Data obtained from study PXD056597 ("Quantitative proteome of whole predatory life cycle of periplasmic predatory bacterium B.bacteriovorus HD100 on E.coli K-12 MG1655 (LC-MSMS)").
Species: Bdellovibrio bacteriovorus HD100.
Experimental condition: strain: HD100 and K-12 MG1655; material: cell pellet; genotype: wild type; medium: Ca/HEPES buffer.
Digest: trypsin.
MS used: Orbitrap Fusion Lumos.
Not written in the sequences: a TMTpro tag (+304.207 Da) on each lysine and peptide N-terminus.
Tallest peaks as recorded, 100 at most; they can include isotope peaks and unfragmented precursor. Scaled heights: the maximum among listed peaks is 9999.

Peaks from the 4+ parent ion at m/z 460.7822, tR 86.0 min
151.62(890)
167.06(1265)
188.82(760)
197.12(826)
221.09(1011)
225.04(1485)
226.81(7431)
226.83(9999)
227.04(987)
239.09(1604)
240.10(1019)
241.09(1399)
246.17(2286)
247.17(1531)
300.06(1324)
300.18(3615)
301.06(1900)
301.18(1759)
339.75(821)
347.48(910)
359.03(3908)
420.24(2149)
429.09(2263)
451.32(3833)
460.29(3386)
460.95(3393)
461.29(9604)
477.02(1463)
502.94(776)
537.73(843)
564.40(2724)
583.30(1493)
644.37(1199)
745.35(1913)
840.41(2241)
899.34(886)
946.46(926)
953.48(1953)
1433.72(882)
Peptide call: DYAGEIPLILK [confident, 99%]
Chemical formula: C74[13C]14H144N14[15N]4O23
Matched intensity: 16%
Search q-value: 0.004
Protein: fructose-bisphosphate aldolase (fba, Q6MKP8)
Position in protein: 92-102
Peaks accounted for: 420.24 is b_1, 451.32 is y_1, 564.40 is y_2, 583.30 is b_2, 840.41 is b_5, 953.48 is b_6